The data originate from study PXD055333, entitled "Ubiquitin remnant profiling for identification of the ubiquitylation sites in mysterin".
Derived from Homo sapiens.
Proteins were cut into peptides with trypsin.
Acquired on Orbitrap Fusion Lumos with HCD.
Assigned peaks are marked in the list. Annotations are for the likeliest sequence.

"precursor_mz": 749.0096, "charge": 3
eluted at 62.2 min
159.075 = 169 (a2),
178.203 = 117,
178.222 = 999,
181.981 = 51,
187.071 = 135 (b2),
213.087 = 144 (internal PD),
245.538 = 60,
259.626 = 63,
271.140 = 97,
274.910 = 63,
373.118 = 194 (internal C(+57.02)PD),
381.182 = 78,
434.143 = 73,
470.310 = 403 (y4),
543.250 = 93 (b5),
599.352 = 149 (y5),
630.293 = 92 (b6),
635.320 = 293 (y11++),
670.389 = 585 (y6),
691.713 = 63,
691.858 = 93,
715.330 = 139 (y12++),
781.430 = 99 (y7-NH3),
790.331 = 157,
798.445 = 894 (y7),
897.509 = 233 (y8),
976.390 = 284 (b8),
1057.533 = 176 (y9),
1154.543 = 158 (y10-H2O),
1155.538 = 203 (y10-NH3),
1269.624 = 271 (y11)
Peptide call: DAGGK(+114.04)SWC(+57.02)PDC(+57.02)VQAEPVVR
How sure: very strong
Alternatives: none found
Mods: a diglycine remnant of ubiquitin on K5, carbamidomethylation on C8 and carbamidomethylation on C11
Precursor mass error: +0.8 ppm
Bonds covered: 11 of 18
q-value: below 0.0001
Protein: Thioredoxin domain-containing protein 17 (TXNDC17, Q9BRA2)
Position in protein: 36-54
Organism: Homo sapiens
Order taken from the database: D1-A2, G3-K5, P9-D10, P16-R19